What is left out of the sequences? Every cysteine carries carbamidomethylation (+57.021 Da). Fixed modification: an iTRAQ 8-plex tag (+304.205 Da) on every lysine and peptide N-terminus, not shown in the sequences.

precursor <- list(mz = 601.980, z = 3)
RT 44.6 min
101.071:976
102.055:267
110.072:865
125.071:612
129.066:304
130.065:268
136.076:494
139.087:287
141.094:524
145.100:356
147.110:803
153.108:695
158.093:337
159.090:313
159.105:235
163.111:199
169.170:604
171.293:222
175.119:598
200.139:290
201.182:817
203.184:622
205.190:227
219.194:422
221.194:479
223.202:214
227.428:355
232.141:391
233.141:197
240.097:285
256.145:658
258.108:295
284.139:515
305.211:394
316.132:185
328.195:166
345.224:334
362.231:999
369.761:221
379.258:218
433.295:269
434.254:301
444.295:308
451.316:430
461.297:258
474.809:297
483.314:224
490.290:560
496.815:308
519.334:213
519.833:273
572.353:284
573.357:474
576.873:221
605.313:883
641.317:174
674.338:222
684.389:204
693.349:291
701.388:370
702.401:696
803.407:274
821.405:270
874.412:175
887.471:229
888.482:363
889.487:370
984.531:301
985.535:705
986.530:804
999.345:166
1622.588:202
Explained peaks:
y1 +R: 175.119
y2 +G: 232.141
y3 +L: 345.224
y4 +V: 444.295
y5 +Q: 572.353
y6 +E: 701.388
y7 +W: 887.471
y8 +P: 984.531
b1 +G: 362.231
b2 +Q: 490.290
b3 +D: 605.313
y1-NH3: 158.093
y3-NH3: 328.195
b4-H2O: 674.338
Q immonium: 101.071
E immonium: 102.055
W immonium: 159.090
intact tag: 305.211
Suggested sequence: GQDSQPWEQVLGR
Assignment confidence: 99%
Formula: C71[13C]7H122N23[15N]O25
Monoisotopic mass: 1802.9218 Da
Backbone bonds with an ion: 11 of 12
Measured neutral mass: 1802.918 Da
Order not fixed by the main ion series: S4-Q5

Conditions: The analysed material came from Capra hircus. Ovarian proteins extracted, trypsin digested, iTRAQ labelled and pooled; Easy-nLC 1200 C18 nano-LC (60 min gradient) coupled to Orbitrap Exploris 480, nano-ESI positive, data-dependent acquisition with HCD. Conditions of this sample: strain: Anhui white goat; material: ovary; itraq mix: prepubertal and pubertal ovaries. The digest was prepared with trypsin.